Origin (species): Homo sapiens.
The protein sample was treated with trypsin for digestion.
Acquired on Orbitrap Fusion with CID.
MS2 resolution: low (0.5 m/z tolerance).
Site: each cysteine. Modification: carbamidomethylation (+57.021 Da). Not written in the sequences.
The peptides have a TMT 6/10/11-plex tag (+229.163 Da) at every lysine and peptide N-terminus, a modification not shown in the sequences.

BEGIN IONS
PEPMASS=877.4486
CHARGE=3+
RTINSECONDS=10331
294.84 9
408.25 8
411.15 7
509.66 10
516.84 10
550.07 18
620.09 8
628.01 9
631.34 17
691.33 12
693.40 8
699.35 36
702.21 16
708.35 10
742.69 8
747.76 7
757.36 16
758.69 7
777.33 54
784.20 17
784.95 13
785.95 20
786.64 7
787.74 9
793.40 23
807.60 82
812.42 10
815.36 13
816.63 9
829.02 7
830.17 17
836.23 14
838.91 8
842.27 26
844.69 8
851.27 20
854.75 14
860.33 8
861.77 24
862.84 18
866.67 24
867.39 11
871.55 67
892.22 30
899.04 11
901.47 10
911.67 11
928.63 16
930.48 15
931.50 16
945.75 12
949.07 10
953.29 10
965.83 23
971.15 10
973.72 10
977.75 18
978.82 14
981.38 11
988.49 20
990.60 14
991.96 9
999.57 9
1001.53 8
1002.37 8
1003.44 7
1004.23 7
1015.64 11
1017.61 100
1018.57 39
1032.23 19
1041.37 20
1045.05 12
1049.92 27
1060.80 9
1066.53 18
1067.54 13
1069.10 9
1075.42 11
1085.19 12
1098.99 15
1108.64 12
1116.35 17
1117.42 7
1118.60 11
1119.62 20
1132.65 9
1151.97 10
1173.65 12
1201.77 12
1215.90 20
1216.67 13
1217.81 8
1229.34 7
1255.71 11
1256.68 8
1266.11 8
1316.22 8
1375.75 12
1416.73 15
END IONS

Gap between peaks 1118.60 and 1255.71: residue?
The match is histidine (H): gap 137.11, residue mass 137.06.

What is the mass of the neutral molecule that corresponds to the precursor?
Using (m/z − 1.00728) × 3, the mass is 2629.324 Da.

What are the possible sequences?
AMQAALDSVVCHTPLNNLGFSR - firm

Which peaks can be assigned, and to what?
631.34  b4
693.40  y6
699.35  y12-18(2+)
851.27  y15(2+)
871.55  parent-18(3+)
930.48  b7
999.57  b8-18 or y9-18
1017.61  y9 or b8
1118.60  y10
1215.90  b10
1255.71  y11
1256.68  y11 isotope
1375.75  b11

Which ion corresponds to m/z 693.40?
Identity of m/z 693.40: y6 - the last 6 residues (NLGFSR), charge 1+.

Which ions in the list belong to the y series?
y6, y10, y11 and y15.

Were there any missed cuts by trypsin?
Missed sites: 0.